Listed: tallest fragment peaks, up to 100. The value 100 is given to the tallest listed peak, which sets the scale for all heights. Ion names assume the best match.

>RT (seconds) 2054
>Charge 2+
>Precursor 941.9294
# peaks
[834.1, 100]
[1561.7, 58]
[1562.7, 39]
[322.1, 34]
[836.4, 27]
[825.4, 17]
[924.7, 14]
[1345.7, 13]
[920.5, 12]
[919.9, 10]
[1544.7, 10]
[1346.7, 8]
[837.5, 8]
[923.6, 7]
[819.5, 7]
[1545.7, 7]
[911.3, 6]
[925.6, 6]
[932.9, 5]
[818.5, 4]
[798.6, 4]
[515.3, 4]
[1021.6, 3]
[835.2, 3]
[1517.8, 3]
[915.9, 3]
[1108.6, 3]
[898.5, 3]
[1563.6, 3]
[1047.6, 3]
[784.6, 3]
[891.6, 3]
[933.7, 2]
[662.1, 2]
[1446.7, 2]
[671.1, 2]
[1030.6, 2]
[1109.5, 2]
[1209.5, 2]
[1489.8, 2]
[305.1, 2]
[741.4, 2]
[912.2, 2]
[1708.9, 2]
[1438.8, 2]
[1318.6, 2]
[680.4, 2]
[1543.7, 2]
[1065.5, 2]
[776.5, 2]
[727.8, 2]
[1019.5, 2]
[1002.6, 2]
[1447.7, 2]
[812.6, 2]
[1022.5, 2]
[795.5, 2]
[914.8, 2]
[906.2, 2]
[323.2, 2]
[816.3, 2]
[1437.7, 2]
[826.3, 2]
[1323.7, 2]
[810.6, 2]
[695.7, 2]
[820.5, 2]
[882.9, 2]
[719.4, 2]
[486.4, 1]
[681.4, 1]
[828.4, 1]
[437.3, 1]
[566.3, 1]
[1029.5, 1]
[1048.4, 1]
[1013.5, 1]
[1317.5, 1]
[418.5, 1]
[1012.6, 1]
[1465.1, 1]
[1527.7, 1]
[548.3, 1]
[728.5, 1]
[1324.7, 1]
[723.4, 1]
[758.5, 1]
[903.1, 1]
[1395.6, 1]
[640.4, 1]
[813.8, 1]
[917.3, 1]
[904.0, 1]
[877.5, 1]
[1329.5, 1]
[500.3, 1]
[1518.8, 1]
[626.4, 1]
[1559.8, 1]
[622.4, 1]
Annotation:
322.1 → y2 +FR
836.4 → y6
671.1 → y11^2
784.6 → y13^2 +LN
834.1 → y14^2 +V
891.6 → y15^2 +D
1047.6 → b10
1446.7 → b13 +NRE
1561.7 → b14 +D
1708.9 → b15 +F
305.1 → y2-17
818.5 → y6-18
819.5 → y6-17
1021.6 → y8-17
1209.5 → y10-17
741.4 → b7-17
1030.6 → b10-17
1543.7 → b14-18
1544.7 → b14-17
515.3 → a5
932.9 → precursor-18^2
820.5 → y6-17 isotope
837.5 → y6 isotope
1022.5 → y8-17 isotope
1048.4 → b10 isotope
1447.7 → b13 isotope
1545.7 → b14-17 isotope
1562.7 → b14 isotope
Proposed sequence: TDVLNNTSSDNREDFR - very strong
Modifications: none
Precursor mass error: -0.6 ppm
Bond coverage: 8 of 15
From protein: ABC-type glycerol-3-phosphate transport system, substrate-binding protein (SAMN02745229_00289, A0A1M5QET9)
Residues: 287-302
Observed mass: 1881.844 Da

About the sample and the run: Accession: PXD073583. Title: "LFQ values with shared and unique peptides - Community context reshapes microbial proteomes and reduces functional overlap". The sample: medium: YCFA medium. Peptides were produced with trypsin as the protease. Fragmented using CID. The fragment scans are low resolution (about ±0.5 m/z).